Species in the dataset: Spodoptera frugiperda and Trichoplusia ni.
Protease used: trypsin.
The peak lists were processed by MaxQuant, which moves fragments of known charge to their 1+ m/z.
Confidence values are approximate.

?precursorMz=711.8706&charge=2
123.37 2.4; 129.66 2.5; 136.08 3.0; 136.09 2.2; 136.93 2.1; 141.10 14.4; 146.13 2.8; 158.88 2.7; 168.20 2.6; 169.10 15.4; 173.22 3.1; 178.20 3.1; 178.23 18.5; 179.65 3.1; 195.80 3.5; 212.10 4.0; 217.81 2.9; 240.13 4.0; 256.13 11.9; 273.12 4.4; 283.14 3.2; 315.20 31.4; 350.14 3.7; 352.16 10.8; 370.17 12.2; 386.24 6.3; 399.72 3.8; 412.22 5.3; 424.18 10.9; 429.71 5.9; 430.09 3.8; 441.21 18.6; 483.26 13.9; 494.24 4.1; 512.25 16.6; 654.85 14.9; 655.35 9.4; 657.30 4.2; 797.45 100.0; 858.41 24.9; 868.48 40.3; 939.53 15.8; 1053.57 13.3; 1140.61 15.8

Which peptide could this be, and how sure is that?
[Carbamyl]-APASNAAPAATAAPAK (confidence 90%)

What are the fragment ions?
315.20  y3
386.24  y4
797.45  y9
868.48  y10
939.53  y11
1053.57  y12
1140.61  y13
654.85  y15²⁺
212.10  b2
283.14  b3
370.17  b4
352.16  b4-H2O
141.10  int(PA-CO)
169.10  int(PA)
240.13  int(AAP)
256.13  int(PAS)
273.12  int(ASN)
412.22  int(PAATA)
441.21  int(PASNA)
483.26  int(PAATAA)
512.25  int(PASNAA)

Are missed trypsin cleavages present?
No.

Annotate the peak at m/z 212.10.
m/z 212.10 corresponds to b2, i.e. the first 2 residues (AP), charge 1+.

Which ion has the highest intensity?
m/z 797.45 is due to y9, that is, the last 9 residues (PAATAAPAK), charge 1+.

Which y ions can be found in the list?
y3, y4, y9, y10, y11, y12, y13 and y15.